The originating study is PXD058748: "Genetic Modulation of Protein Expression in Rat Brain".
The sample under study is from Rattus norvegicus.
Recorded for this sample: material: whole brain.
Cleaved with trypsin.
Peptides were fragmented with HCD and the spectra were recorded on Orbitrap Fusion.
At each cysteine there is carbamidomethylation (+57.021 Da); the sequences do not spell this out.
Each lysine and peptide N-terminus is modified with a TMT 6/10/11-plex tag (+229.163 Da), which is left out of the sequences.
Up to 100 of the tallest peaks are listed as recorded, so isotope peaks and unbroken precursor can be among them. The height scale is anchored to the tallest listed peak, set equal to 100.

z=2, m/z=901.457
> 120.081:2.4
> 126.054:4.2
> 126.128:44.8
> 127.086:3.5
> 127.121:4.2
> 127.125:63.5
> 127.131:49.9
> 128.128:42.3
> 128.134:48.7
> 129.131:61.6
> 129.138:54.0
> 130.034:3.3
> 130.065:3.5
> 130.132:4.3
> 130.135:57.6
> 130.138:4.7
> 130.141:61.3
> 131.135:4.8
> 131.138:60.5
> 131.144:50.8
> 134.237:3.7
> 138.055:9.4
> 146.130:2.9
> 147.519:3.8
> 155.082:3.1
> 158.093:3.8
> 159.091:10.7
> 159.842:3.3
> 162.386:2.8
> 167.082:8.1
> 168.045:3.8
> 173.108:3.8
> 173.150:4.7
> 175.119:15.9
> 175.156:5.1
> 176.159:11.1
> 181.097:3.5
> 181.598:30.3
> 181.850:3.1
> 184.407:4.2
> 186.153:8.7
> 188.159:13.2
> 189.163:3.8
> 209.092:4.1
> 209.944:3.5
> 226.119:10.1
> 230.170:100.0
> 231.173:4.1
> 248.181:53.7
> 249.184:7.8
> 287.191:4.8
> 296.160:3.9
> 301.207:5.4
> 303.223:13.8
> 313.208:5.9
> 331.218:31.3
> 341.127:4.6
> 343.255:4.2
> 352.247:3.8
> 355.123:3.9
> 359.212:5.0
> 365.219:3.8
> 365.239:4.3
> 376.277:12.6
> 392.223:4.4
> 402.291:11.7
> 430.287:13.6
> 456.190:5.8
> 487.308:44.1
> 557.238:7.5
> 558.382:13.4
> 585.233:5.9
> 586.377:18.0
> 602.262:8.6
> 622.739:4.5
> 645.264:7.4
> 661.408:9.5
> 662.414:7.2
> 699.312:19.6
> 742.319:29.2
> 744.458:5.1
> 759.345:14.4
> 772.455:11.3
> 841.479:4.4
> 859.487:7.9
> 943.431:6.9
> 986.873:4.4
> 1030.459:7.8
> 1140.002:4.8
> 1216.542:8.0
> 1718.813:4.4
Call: TVGVWSPSPPTCER
Assignment confidence: 0.99
Lower-ranked matches: -
Modified residues: only the fixed ones | Formula: C76[13C]4H125N20[15N]O24S | Monoisotopic mass: 1800.9032 Da | Cleavages seen: 8 of 13 | Protein: C4b-binding protein alpha chain (C4bpa, Q63514) | Protein positions: 188-201 | Species: Rattus norvegicus
Annotated peaks: tag ion (230.17), reporter (127.13), reporter (129.13), reporter (130.14), reporter (131.14), reporter (130.14), reporter (129.14), reporter (131.14), reporter (127.13), reporter (128.13), reporter (126.13), b_3 (487.31), reporter (128.13), b_1 (331.22), y_6-NH3 (742.32), b_4 (586.38), y_1 (175.12), y_6 (759.35), a_1 (303.22), b_2 (430.29), a_4 (558.38), a_2 (402.29), b_5 (772.46), immonium W (159.09), y_10 (1216.54), b_6 (859.49), y_9 (1030.46), y_5-NH3 (645.26), y_8 (943.43), int(PPTCE) (585.23), int(PPTC) (456.19), a_5 (744.46), reporter (131.14), reporter (130.14), b_6-H2O (841.48), reporter (130.13), reporter (127.12), tag ion+i (231.17), int(PPT) (296.16), y_1-NH3 (158.09)